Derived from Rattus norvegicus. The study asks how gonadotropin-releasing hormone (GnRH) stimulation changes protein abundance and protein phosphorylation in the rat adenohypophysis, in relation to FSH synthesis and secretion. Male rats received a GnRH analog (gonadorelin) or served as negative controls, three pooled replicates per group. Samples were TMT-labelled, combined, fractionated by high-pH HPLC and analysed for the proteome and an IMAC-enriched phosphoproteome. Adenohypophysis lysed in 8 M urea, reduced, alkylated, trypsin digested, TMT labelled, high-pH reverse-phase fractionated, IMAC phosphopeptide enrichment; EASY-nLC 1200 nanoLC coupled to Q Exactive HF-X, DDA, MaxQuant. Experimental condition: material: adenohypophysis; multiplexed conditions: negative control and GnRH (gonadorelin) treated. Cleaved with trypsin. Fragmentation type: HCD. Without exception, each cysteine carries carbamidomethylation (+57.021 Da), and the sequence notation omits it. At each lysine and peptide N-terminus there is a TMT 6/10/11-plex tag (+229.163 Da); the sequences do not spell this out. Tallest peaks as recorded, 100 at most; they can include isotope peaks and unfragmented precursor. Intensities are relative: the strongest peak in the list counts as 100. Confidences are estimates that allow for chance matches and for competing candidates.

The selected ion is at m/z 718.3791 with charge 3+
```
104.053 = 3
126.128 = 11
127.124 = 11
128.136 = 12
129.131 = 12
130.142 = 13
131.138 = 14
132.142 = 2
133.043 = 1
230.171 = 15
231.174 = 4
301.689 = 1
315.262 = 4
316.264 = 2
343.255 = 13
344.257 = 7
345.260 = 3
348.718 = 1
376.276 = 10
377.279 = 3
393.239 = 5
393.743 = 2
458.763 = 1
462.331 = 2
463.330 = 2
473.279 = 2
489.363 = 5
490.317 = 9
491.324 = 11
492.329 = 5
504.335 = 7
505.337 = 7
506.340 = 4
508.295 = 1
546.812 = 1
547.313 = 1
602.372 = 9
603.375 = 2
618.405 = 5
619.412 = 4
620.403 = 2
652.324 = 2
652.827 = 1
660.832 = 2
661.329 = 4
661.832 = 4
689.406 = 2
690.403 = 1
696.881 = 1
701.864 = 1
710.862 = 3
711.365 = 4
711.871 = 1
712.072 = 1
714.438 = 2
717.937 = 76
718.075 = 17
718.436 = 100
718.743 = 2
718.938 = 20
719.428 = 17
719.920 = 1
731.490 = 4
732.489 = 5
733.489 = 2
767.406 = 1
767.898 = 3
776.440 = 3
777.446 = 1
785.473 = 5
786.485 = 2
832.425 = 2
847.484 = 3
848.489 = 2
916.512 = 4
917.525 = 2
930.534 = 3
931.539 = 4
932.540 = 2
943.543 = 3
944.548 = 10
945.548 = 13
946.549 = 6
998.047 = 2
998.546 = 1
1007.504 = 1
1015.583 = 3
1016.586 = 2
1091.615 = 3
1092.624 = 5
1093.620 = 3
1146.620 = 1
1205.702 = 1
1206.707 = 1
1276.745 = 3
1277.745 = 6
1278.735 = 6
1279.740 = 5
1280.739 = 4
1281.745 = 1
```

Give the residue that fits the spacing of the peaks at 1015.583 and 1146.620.
With a residue mass of 131.040, methionine (M) matches the gap of 131.037.

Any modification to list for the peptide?
None.

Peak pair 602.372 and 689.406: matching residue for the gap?
The gap comes to 87.034. The residue that fits is serine (S), residue mass 87.032.

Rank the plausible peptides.
GVLSQAMVMCASSPEK (0.99)

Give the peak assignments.
230.171 is cleaved tag, 131.138 is tag reporter, 130.142 is tag reporter, 129.131 is tag reporter, 128.136 is tag reporter, 127.124 is tag reporter, 126.128 is tag reporter, 376.276 is y1, 602.372 is y3, 785.473 is b6, 916.512 is b7, 231.174 is cleaved tag iso1, 104.053 is immonium M, 377.279 is y1 iso1, 847.484 is y6, 776.440 is y5, 1015.583 is b8, 689.406 is y4, 848.489 is y6 iso1, 603.375 is y3 iso1, 132.142 is tag reporter iso1, 714.438 is b5, 1016.586 is b8 iso1, 133.043 is immonium C(cam), 1007.504 is y7, 777.446 is y5 iso1, 1146.620 is b9, 301.689 is y3(2+)